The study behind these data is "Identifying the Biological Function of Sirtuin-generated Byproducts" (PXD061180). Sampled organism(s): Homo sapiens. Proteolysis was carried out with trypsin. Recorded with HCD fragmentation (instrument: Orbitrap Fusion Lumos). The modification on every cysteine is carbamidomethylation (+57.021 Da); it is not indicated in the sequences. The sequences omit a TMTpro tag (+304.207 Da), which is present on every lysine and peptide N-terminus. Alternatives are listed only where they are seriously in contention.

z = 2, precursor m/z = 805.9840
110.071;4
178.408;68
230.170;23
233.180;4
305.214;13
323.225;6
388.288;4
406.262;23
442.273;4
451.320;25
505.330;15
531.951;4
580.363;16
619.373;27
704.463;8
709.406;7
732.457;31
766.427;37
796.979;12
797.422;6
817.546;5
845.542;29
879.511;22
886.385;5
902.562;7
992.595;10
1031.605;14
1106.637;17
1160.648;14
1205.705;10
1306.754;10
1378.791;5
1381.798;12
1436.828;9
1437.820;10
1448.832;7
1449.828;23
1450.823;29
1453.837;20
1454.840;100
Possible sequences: {"TVNLLGEEK": "confident, 99%"}
Mods: only the fixed ones
Formula: C59[13C]14H125N13[15N]4O22
Explained intensity: 49%
Backbone bonds with an ion: 8 of 8
Protein match: Receptor expression-enhancing protein 5 (REEP5, Q00765)
Location: 178-186
Organism: Homo sapiens
Stretches of unproven order: none
Peak identities:
* 305.214 = cleaved tag
* 406.262 = b1
* 451.320 = y1
* 505.330 = b2
* 580.363 = y2
* 619.373 = b3
* 704.463 = a4
* 709.406 = y3
* 732.457 = b4
* 766.427 = y4
* 796.979 = p-H2O++
* 817.546 = a5
* 845.542 = b5
* 879.511 = y5
* 902.562 = b6
* 992.595 = y6
* 1031.605 = b7
* 1106.637 = y7
* 1160.648 = b8
* 1205.705 = y8